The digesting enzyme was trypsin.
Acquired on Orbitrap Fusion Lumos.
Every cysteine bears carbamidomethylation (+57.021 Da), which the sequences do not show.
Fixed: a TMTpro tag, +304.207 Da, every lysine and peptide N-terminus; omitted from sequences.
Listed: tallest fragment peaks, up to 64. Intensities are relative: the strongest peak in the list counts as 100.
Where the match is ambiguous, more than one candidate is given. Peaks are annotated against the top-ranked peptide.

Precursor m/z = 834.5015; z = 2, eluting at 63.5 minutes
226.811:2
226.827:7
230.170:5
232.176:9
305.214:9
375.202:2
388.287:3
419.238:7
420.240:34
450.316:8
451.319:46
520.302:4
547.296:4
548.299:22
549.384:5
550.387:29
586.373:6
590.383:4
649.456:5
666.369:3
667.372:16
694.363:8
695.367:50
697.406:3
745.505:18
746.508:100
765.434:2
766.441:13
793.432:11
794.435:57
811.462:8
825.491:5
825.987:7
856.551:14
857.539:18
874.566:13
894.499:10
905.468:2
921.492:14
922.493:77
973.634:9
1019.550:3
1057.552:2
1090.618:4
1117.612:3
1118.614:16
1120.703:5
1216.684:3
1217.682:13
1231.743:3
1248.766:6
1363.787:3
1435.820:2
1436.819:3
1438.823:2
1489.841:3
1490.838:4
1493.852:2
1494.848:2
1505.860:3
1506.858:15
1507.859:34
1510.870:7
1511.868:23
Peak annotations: 451.319 (y1) | 550.387 (y2) | 649.456 (y3) | 746.508 (y4) | 874.566 (y5) | 973.634 (y6) | 1120.703 (y7) | 1248.766 (y8) | 420.240 (b1) | 548.299 (b2) | 695.367 (b3) | 794.435 (b4) | 922.493 (b5) | 1019.550 (b6) | 1118.614 (b7) | 1217.682 (b8) | 857.539 (y5-17) | 1231.743 (y8-17) | 905.468 (b5-17) | 520.302 (a2) | 667.372 (a3) | 766.441 (a4) | 894.499 (a5) | 1090.618 (a7) | 825.491 (precursor-18^2) | 825.987 (precursor-17^2) | 375.202 (int. QFV) | 305.214 (cleaved tag)
Peptide: DQFVQPVVK - near certain, 99%
Calculated monoisotopic mass: 1666.9903 Da; Precursor mass error: -1.1 ppm; Intensity explained: 70%; Measured neutral mass: 1666.988 Da; Order taken from the database: none